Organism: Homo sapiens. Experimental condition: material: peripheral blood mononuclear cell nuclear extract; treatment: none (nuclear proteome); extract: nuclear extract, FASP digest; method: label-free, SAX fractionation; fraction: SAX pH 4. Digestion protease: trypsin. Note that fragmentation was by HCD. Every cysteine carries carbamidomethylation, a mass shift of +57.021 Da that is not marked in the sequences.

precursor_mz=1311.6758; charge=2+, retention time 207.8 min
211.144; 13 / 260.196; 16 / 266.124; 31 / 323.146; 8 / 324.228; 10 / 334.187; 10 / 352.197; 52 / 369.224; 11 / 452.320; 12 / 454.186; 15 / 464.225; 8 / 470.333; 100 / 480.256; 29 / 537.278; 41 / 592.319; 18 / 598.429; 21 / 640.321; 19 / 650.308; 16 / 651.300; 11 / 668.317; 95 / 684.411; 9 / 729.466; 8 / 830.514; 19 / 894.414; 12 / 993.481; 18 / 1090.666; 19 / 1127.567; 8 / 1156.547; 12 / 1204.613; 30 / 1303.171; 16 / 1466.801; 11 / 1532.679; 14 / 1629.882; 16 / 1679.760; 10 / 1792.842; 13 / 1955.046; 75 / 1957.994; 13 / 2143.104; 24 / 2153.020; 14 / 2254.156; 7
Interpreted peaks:
ion	m/z
y4	470.333
b6	668.317
y16	1955.046
b3	352.197
b5	537.278
int. HQ	266.124
y20^2	1204.613
b4	480.256
y18	2143.104
y5	598.429
y9	1090.666
y7	830.514
a6	640.321
b9	993.481
y2	260.196
y13	1629.882
parent-17^2	1303.171
b6-18	650.308
int. HQGM	454.186
b13	1532.679
b18	2153.020
int. PI	211.144
b15	1792.842
y4-18	452.320
b8	894.414
b10	1156.547
y12	1466.801
b6-17	651.300
b3-18	334.187
b14	1679.760
int. PIL	324.228
y19-17^2	1127.567
y6	729.466
int. HQG	323.146
y19-17	2254.156
Possible identities: {"TLHQGMPEVYNFDFITMKPILK": 0.99}
Monoisotopic mass: 2621.3386 Da | Error: -0.6 ppm | Explained intensity: 93% | Protein's organism: Homo sapiens | Neutral mass: 2621.337 Da